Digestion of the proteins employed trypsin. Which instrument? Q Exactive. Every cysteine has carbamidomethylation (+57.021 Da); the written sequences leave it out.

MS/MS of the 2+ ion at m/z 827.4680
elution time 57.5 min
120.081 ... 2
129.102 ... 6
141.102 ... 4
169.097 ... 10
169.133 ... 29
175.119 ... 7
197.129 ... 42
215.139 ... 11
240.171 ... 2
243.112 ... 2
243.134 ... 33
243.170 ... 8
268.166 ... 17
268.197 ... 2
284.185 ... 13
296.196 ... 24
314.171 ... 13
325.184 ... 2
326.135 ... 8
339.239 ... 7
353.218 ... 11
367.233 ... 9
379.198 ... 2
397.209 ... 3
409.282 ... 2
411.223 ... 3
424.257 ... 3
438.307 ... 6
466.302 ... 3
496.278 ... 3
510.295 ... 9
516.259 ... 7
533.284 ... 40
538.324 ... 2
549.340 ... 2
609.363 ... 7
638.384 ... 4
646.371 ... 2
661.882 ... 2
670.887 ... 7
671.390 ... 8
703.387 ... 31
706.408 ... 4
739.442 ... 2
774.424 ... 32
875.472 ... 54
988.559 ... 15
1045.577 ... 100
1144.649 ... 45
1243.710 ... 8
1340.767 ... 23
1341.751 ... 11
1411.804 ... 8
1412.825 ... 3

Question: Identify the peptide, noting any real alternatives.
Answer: IEAPVVGLTAGLPGGFR 0.99

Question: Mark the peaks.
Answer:
* 175.12 = y1
* 533.28 = y5
* 646.37 = y6
* 703.39 = y7
* 774.42 = y8
* 875.47 = y9
* 988.56 = y10
* 1045.58 = y11
* 1144.65 = y12
* 1243.71 = y13
* 1340.77 = y14
* 670.89 = y14²⁺
* 1411.80 = y15
* 706.41 = y15²⁺
* 243.13 = b2
* 314.17 = b3
* 411.22 = b4
* 510.30 = b5
* 609.36 = b6
* 516.26 = y5-NH3
* 379.20 = y8-NH3²⁺
* 661.88 = y14-H2O²⁺
* 215.14 = a2
* 141.10 = int AP-CO
* 169.10 = int AP
* 169.13 = int PV-CO
* 197.13 = int PV
* 268.17 = int APV
* 296.20 = int PVV
* 325.18 = int GLPG
* 353.22 = int PVVG
* 367.23 = int APVV
* 397.21 = int EAPV
* 466.30 = int PVVGL
* 120.08 = immonium F
* 671.39 = y14²⁺ M+1

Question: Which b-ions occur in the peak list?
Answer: b2, b3, b4, b5 and b6.

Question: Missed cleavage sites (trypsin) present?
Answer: No.

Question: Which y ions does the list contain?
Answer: y1, y5, y6, y7, y8, y9, y10, y11, y12, y13, y14 and y15.